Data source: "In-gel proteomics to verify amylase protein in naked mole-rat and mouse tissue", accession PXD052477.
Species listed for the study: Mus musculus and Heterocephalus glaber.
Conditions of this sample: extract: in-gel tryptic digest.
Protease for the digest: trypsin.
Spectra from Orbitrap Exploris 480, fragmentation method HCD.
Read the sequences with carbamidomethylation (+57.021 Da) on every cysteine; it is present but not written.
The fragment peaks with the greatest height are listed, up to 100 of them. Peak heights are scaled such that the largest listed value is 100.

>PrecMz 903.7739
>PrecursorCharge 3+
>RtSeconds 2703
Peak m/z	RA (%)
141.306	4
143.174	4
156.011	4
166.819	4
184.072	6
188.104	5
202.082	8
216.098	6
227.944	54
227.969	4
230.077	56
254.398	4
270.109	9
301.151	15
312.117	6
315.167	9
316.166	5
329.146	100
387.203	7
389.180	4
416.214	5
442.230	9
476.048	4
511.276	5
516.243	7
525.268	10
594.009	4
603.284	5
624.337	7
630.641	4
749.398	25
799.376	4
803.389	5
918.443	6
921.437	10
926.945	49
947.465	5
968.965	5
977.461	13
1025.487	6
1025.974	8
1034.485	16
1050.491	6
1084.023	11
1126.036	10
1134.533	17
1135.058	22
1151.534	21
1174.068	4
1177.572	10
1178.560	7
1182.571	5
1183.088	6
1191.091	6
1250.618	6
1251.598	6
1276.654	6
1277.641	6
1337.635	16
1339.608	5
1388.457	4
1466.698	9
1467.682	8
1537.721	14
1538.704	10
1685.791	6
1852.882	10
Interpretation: NDVITVNTPAFAESVTEGDVRW[Dioxidation]EK
Reliability: strong, 85%
Other possibilities: other (very weak, 15%)
Mods: dioxidation on W22
Elemental formula: C117H181N31O43
Calculated mass: 2708.2930 Da
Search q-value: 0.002
Source protein: Dihydrolipoyllysine-residue succinyltransferase component of 2-oxoglutarate dehydrogenase complex, mitochondrial (DLST, G5C1L8)
Location: 69-92
Species: Heterocephalus glaber
Order not fixed by the main ion series: N1-D2, P9-F11, G18-D19, V20-K24
Identified fragments:
internal NT-28: 188.104
a2: 202.082
internal NT: 216.098
b2: 230.077
a3: 301.151
b3-17: 312.117
internal TVN: 315.167
internal PAF: 316.166
b3: 329.146
internal PAFA: 387.203
internal TVNT: 416.214
b4: 442.230
b5-18: 525.268
b6-18: 624.337
y5: 749.398
y16-17(2+): 918.443
y7: 921.437
y16(2+): 926.945
y17-17(2+): 968.965
y17(2+): 977.461
y18-18(2+): 1025.487
y18-17(2+): 1025.974
y18(2+): 1034.485
y8: 1050.491
y19(2+): 1084.023
y20-17(2+): 1126.036
y20(2+): 1134.533
y9: 1151.534
y21-17(2+): 1182.571
y21(2+): 1191.091
y10: 1250.618
y11: 1337.635
y12: 1466.698
y13: 1537.721
y16: 1852.882